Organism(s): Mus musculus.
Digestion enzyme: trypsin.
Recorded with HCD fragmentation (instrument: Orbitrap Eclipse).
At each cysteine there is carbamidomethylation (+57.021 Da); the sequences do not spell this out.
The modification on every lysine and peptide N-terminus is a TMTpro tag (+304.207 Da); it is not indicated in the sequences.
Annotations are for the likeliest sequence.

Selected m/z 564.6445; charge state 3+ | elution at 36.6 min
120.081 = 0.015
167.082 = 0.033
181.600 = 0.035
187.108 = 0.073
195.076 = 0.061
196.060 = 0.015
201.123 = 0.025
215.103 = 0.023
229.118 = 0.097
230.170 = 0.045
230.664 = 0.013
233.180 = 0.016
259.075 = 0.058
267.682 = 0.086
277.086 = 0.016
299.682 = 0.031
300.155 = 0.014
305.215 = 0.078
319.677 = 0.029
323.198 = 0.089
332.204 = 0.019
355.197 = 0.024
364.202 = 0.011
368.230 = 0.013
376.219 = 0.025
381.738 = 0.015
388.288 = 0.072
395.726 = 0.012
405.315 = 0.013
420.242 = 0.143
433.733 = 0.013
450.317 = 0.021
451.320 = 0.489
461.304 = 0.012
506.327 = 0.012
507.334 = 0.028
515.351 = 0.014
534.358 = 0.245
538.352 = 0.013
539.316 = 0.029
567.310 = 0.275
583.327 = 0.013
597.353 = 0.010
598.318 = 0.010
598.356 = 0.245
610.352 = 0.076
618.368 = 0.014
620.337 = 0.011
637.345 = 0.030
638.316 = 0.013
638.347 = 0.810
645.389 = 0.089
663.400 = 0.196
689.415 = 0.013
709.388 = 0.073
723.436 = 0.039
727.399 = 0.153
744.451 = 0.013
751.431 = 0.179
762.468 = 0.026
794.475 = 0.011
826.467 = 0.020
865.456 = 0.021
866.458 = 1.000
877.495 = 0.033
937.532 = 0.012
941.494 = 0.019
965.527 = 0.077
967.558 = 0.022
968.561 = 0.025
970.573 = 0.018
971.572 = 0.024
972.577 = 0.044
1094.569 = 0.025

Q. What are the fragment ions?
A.
120.081,immonium F
187.108,DV-CO internal
201.123,LD-CO internal
215.103,DV internal
229.118,LD internal
259.075,EM[Oxidation]-H2O internal
267.682,y2-CH4SO(2+)
277.086,EM[Oxidation] internal
299.682,y2(2+)
300.155,ALD internal
305.215,cleaved tag
332.204,y3-CH4SO(2+)
355.197,y3-H2O(2+)
364.202,y3(2+)
420.242,b1
451.320,y1
534.358,y2-CH4SO
539.316,a2
567.310,b2
598.356,y2
610.352,a3
620.337,b3-H2O
638.347,b3
663.400,y3-CH4SO
709.388,y3-H2O
723.436,a4
727.399,y3
751.431,b4
762.468,y4-CH4SO
826.467,y4
866.458,b5
877.495,y5-CH4SO
937.532,a6
941.494,y5
965.527,b6
1094.569,b7

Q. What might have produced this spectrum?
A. DFALDVEM[Oxidation]K [0.99]

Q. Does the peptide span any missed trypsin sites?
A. The peptide contains none.